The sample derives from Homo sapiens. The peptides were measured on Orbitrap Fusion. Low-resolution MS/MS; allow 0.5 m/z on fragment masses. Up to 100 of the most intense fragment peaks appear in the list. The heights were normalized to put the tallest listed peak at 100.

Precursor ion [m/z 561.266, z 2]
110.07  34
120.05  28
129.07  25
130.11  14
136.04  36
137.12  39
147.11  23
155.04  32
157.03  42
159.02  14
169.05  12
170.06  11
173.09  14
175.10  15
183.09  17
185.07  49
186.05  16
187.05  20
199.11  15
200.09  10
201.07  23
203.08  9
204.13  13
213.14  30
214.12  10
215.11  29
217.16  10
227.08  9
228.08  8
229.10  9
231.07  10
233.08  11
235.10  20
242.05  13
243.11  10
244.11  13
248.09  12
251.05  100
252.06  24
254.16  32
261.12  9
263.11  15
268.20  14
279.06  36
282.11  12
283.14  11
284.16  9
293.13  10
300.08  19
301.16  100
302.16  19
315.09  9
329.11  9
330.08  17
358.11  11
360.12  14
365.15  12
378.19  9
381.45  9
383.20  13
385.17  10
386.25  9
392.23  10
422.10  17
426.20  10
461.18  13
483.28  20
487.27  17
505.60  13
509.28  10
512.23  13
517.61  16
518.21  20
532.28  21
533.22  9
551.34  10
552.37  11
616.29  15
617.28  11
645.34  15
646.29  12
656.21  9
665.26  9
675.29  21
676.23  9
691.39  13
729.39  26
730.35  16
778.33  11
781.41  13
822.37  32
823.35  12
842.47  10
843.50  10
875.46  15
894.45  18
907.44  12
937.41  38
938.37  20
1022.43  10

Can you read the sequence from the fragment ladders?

For the precursor at m/z 561.266 in charge state 2+, the neutral mass is 1120.517 Da.

In the y series, reading runs from the C-terminus and begins at water plus a proton (19.018):
y? 155.04: +136.02 = an unassigned stretch
y? 254.16: +99.12 = V
y? 383.20: +129.04 = E
y? 512.23: +129.03 = E
y? 675.29: +163.06 = Y
y? 822.37: +147.08 = F
y? 937.41: +115.04 = D
From the last y ion to the whole peptide (MH+): 184.11 = tentatively A + L/I, or P + S, order unknown

b series | from N-terminus | start H+ (1.007):
b2 185.07: +184.06 = tentatively A + L/I, or P + S, order unknown
b3 300.08: +115.01 = D

Reading, N- to C-terminus: {184.06}DFYEEV{136.02} (unresolved stretches are given as masses).

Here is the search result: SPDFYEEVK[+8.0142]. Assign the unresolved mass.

SP accounts for the 184.06 gap (calc. 184.085).
K[+8.0142] accounts for the 136.02 gap (calc. 136.109).
The whole peptide comes to 1120.517 Da, against 1120.517 measured.

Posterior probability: 99%
Fragment matches: 120.05 -> immonium F, 136.04 -> immonium Y, 137.12 -> y1-H2O, 155.04 -> y1, 157.03 -> a2, 185.07 -> b2, 254.16 -> y2, 282.11 -> b3-H2O, 300.08 -> b3, 365.15 -> y3-H2O, 383.20 -> y3, 512.23 -> y4, 552.37 -> parent-H2O 2+, 675.29 -> y5, 676.23 -> y5 iso1, 822.37 -> y6, 823.35 -> y6 iso1, 937.41 -> y7, 938.37 -> y7 iso1